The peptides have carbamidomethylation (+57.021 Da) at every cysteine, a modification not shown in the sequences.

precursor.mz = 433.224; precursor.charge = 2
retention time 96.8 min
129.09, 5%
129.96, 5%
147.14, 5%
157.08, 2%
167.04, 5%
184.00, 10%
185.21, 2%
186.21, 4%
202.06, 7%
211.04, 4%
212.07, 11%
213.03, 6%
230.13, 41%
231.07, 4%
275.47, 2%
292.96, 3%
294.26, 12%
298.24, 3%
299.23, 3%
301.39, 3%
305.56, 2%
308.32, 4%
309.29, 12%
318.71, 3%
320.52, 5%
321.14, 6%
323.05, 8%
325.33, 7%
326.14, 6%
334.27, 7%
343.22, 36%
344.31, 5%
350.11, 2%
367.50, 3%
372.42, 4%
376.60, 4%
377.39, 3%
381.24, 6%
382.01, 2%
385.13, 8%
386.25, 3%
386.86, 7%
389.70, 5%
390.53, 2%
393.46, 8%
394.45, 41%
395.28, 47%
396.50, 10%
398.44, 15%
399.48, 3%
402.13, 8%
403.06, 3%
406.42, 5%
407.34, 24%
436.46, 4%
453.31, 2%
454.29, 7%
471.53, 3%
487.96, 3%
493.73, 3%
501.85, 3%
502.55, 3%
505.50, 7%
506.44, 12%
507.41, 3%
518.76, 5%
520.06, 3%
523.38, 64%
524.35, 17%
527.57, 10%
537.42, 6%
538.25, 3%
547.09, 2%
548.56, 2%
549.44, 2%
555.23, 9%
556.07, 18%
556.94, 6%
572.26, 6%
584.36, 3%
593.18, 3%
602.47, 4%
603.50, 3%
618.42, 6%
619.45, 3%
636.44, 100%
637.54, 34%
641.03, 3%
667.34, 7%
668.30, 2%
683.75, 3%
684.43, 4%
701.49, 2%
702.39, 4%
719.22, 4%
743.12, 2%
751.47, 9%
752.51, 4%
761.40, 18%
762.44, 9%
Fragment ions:
- y(1) +K, 147.14
- y(2) +F, 294.26
- y(3) +T, 395.28
- y(4) +Q, 523.38
- y(5) +L, 636.44
- y(6) +D, 751.47
- b(2) +ND, 230.13
- b(3) +L, 343.22
- b(5) +QT, 572.26
- y(5)-H2O, 618.42
- b(2)-H2O, 212.07
- b(4)-H2O, 453.31
- b(4)-NH3, 454.29
- b(5)-NH3, 555.23
- b(6)-NH3, 702.39
- y(4) 13C, 524.35
- y(5) 13C, 637.54
- y(6) 13C, 752.51
Assignment: NDLQTFK - 0.99
Modifications: none
Explained intensity: 47%
Protein match: Septin-14 (SEPTIN14, Q6ZU15)
Residues: 202-208
Neutral mass: 864.433 Da

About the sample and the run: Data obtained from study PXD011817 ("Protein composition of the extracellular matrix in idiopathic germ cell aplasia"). Source species: Homo sapiens. Recorded for this sample: material: testis decellularized extracellular matrix; clinical group: idiopathic non-obstructive azoospermia; extract: urea/thiourea/CHAPS/Zwittergent solubilized ECM proteins, tryptic FASP digest. Proteins were digested with trypsin. Instrument of acquisition: LTQ Orbitrap. Expect fragment mass errors of up to 0.5 m/z.